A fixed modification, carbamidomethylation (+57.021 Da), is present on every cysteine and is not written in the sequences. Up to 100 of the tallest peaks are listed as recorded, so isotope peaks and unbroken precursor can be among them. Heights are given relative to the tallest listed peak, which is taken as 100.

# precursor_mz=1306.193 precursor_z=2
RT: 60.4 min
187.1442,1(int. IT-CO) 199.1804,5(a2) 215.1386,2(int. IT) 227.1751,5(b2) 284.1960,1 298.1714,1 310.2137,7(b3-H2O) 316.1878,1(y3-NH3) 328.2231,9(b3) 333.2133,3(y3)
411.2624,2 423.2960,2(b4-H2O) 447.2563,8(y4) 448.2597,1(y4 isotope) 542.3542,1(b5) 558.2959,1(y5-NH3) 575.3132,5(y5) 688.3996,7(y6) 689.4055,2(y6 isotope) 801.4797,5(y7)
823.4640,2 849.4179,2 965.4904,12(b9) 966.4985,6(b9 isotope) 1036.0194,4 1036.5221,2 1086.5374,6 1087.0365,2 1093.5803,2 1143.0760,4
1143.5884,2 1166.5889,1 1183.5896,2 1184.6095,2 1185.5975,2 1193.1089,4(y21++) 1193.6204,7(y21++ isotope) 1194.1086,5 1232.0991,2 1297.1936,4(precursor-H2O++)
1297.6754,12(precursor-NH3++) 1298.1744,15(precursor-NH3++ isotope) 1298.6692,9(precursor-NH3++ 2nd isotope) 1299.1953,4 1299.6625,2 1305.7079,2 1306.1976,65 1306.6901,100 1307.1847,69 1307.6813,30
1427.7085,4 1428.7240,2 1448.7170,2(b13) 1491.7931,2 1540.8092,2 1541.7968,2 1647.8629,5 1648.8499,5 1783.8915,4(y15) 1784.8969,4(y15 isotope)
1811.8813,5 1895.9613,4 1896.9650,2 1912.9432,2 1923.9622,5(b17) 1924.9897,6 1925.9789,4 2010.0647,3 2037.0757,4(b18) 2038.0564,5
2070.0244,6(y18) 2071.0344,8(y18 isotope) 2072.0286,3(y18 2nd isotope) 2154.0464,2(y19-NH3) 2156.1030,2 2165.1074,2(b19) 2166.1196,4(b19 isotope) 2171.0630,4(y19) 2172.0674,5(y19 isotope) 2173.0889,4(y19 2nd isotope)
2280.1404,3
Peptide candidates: {"IITITGTQDQIQNAQYLLQNSVK plus a sodium ion in place of a proton (+21.982 Da), site not determined": "90%"}
From protein: Heterogeneous nuclear ribonucleoprotein K (HNRNPK, P61978)
Protein's organism: Homo sapiens
Measured neutral mass: 2610.371 Da

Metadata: Sample organism: Homo sapiens. Sample details: strain: HEK293T; material: cells; treatment: paclitaxel (mitotic arrest); time: mitosis; medium: DMEM with 10% fetal bovine serum; extract: anti-FLAG immunoprecipitation, in-gel digest. Protein digestion was performed with trypsin. The peptide ions were fragmented by HCD; the mass spectrometer was Q Exactive HF.